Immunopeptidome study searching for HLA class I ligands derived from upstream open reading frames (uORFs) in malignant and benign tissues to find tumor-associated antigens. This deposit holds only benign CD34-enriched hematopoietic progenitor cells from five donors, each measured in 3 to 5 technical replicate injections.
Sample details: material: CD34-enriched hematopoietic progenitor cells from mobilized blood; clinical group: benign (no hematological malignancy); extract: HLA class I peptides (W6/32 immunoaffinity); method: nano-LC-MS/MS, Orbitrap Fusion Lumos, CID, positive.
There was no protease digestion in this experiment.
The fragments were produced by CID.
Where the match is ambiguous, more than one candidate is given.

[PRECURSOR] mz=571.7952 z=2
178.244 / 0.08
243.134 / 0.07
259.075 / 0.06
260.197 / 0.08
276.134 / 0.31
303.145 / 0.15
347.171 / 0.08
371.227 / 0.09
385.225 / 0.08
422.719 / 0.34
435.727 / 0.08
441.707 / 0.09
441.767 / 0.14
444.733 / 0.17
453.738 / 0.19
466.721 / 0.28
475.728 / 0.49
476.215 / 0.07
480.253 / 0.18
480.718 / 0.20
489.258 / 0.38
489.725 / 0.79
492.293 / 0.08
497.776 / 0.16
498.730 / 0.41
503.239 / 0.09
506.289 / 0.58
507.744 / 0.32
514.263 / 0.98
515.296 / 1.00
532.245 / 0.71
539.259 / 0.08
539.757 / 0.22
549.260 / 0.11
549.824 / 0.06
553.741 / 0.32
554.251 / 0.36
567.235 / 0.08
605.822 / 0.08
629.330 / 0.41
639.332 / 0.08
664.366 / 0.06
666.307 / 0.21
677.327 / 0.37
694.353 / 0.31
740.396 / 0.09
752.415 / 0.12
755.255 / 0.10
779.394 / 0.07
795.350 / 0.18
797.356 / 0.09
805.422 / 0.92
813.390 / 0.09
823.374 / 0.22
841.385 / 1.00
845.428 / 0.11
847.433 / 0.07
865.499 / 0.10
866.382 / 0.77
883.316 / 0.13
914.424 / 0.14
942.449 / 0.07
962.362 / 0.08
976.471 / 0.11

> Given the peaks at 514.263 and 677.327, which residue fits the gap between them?
Taking the difference yields 163.064, in agreement with tyrosine (Y), residue mass 163.063.

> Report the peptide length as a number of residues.
The peptide has 9 residues.

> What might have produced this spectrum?
REIDYKTAF
Probability correct: 0.99

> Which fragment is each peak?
[(629.330, "y5+"), (514.263, "b4+"), (677.327, "b5+"), (805.422, "b6+"), (453.738, "b7++"), (489.258, "b8++"), (444.733, "b7-H2O++"), (480.253, "b8-H2O++")]
Probable co-eluting peptide: FQAEVNRMM[Oxidation] [z=2] - b2+ 276.134, b3+ 347.171, b4+ 476.215, y4+ 567.235, y5+ 666.307, y6+ 795.350, b7+ 845.428, y7+ 866.382, b8+ 976.471